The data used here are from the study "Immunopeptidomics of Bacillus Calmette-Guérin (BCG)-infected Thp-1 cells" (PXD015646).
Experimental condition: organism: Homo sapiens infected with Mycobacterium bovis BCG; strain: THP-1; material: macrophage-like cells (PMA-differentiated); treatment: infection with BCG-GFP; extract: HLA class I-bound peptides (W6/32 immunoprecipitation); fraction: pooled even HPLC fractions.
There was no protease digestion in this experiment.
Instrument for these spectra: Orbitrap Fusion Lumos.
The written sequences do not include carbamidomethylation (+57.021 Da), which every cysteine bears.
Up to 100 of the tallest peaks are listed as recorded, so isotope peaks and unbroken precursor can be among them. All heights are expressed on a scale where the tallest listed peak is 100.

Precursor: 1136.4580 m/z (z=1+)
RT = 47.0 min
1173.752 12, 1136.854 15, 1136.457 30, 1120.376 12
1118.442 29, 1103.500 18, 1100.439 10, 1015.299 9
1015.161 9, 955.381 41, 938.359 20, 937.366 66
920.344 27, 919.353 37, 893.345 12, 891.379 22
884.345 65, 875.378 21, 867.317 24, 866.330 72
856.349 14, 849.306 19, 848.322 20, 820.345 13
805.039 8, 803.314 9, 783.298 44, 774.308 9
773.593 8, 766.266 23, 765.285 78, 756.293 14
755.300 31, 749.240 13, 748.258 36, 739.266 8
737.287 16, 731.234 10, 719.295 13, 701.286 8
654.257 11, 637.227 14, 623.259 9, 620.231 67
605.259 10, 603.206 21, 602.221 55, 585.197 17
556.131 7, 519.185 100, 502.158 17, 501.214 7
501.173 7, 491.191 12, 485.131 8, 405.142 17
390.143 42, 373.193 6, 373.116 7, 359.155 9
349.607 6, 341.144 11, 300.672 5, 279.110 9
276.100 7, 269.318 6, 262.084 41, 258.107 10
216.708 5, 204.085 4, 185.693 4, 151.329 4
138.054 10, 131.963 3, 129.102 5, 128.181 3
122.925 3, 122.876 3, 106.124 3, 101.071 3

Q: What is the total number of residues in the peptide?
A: It contains 9 residues.

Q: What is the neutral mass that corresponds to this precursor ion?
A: 1135.451 Da, found by subtracting 1.00728 from the m/z and multiplying the difference by 1.

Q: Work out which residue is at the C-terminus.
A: Y, that is, tyrosine.

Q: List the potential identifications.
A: NM(+15.99)QETYTAY
Conf.: 0.99

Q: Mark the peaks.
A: 875.378 y7, 262.084 b2, 390.143 b3, 519.185 b4, 620.231 b5, 783.298 b6, 884.345 b7, 955.381 b8, 501.173 b4-H2O, 502.158 b4-NH3, 602.221 b5-H2O, 603.206 b5-NH3, 719.295 b6-CH4SO, 765.285 b6-H2O, 766.266 b6-NH3, 820.345 b7-CH4SO, 866.330 b7-H2O, 867.317 b7-NH3, 891.379 b8-CH4SO, 937.366 b8-H2O, 491.191 a4, 755.300 a6, 856.349 a7, 1118.442 p-H2O, 1136.457 p, 258.107 QE internal, 276.100 M(+15.99)Q internal, 341.144 QET-H2O internal, 359.155 QET internal, 405.142 M(+15.99)QE internal, 101.071 imm(Q)

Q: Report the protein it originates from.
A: Sorting nexin-4 (SNX4, O95219, Homo sapiens), residues 75 to 83.

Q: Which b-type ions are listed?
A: b2, b3, b4, b5, b6, b7 and b8.

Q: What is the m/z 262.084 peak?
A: m/z 262.084 is identified as b2, representing the first 2 residues (NM), charge 1+.